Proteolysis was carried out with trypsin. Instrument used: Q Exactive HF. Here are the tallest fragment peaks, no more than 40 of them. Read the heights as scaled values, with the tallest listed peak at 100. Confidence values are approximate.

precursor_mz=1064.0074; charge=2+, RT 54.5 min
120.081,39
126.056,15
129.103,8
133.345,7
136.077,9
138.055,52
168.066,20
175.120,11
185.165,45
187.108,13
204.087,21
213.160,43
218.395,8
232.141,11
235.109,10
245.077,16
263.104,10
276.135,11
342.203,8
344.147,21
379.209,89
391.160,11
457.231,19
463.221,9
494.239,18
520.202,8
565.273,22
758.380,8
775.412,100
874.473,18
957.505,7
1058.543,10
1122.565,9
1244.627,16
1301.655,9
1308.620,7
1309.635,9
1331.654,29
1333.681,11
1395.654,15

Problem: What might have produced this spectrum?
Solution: IVEDFQSGETM[+15.9949]VPLADFGR
Posterior probability: 0.99

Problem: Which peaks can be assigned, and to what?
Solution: y7 = 775.412; y3 = 379.209; a2 = 185.165; b2 = 213.160; imm F = 120.081; y13-CH4SO = 1331.654; y5 = 565.273; int VED = 344.147; b4 = 457.231; y4 = 494.239; y8 = 874.473; y12-CH4SO = 1244.627; int ED = 245.077; y13 = 1395.654; int FQ = 276.135; y1 = 175.120; y2 = 232.141; int DFQ = 391.160; int DF = 263.104; int DF-CO = 235.109; y10 = 1122.565; y7-NH3 = 758.380; b3 = 342.203; int EDFQ = 520.202; y12 = 1308.620